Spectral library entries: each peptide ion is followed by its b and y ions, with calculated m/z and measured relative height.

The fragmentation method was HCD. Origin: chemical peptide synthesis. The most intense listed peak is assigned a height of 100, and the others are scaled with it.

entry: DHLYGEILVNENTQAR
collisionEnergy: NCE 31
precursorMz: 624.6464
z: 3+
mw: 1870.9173
mz: [175.119, 246.156, 253.093, 366.177, 374.215, 414.698, 416.699, 471.240, 475.262, 529.241, 586.262, 589.305, 642.317, 715.305, 718.348, 828.389, 832.391, 931.459, 941.473, 1040.541, 1044.543]
rel: [13, 6, 13, 24, 6, 3, 5, 2, 15, 9, 8, 35, 2, 67, 26, 93, 100, 31, 42, 5, 6]
ion: ["y1", "y2", "b2", "b3", "y3", "b7^2", "y7^2", "b8^2", "y4", "b4", "b5", "y5", "b11^2", "b6", "y6", "b7", "y7", "y8", "b8", "b9", "y9"]

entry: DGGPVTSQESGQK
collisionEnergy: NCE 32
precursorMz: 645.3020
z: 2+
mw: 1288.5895
mz: [147.113, 173.056, 230.077, 275.171, 327.130, 332.193, 382.183, 419.225, 426.198, 432.707, 482.241, 527.246, 530.767, 548.267, 559.278, 587.789, 614.278, 676.326, 763.358, 864.406, 871.379, 963.474, 1060.527, 1117.548]
rel: [6, 7, 7, 2, 17, 8, 1, 17, 9, 1, 2, 5, 39, 10, 6, 1, 1, 10, 54, 100, 1, 15, 9, 1]
ion: ["y1", "b2", "b3", "y2", "b4", "y3", "y7^2", "y4", "b5", "y8^2", "y9^2", "b6", "y10^2", "y5", "y11^2", "y12^2", "b7", "y6", "y7", "y8", "b9", "y9", "y10", "y11"]

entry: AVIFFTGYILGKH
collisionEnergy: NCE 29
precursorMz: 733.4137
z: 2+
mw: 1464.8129
mz: [156.077, 171.113, 284.172, 284.197, 341.193, 394.227, 431.265, 444.751, 454.277, 518.285, 567.361, 578.334, 591.819, 648.361, 679.381, 697.895, 730.425, 736.403, 787.446, 888.494, 899.466, 1012.550, 1035.562, 1125.634, 1182.631, 1295.715]
rel: [74, 80, 6, 100, 39, 1, 27, 6, 31, 18, 13, 7, 49, 56, 5, 4, 10, 3, 39, 62, 7, 4, 67, 1, 60, 17]
ion: ["y1", "b2", "y2", "b3", "y3", "y7^2", "b4", "y8^2", "y4", "y9^2", "y5", "b5", "y10^2", "y11^2", "b6", "y12^2", "y6", "b7", "y7", "y8", "b8", "b9", "y9", "b10", "y10", "y11"]

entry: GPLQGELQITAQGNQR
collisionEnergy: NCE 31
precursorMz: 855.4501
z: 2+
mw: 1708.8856
mz: [155.081, 175.119, 268.166, 303.178, 396.224, 417.220, 453.246, 474.242, 582.288, 602.300, 673.338, 695.372, 721.871, 774.385, 778.413, 823.431, 826.939, 887.469, 936.515, 1015.528, 1037.563, 1108.600, 1128.612, 1236.658, 1257.655, 1314.676, 1442.735, 1555.819]
rel: [34, 8, 28, 5, 26, 5, 5, 33, 9, 26, 41, 11, 5, 100, 2, 15, 3, 73, 9, 74, 3, 2, 61, 1, 21, 82, 14, 6]
ion: ["b2", "y1", "b3", "y2", "b4", "y3", "b5", "y4", "b6", "y5", "y6", "b7", "y13^2", "y7", "y14^2", "b8", "y15^2", "y8", "b9", "y9", "b10", "b11", "y10", "b12", "y11", "y12", "y13", "y14"]

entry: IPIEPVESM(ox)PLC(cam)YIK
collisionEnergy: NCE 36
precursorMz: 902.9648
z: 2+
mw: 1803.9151
mz: [147.113, 211.144, 260.197, 324.228, 423.260, 453.271, 583.291, 649.392, 676.833, 696.375, 778.435, 793.428, 865.467, 940.463, 1012.502, 1027.495, 1156.538, 1255.606, 1352.659, 1481.701]
rel: [10, 100, 8, 10, 8, 24, 18, 2, 2, 2, 3, 47, 1, 3, 6, 5, 4, 2, 8, 2]
ion: ["y1", "b2", "y2", "b3", "y3", "b4", "y4", "b6", "y11^2", "y5", "b7", "y6", "b8", "y7", "b9", "y8", "y9", "y10", "y11", "y12"]

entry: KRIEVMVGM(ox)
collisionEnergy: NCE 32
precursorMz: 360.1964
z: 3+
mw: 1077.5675
mz: [166.053, 223.075, 313.703, 379.223, 527.330, 626.398, 757.439]
rel: [100, 10, 6, 6, 17, 18, 20]
ion: ["y1", "y2", "b5^2", "b6^2", "b4", "b5", "b6"]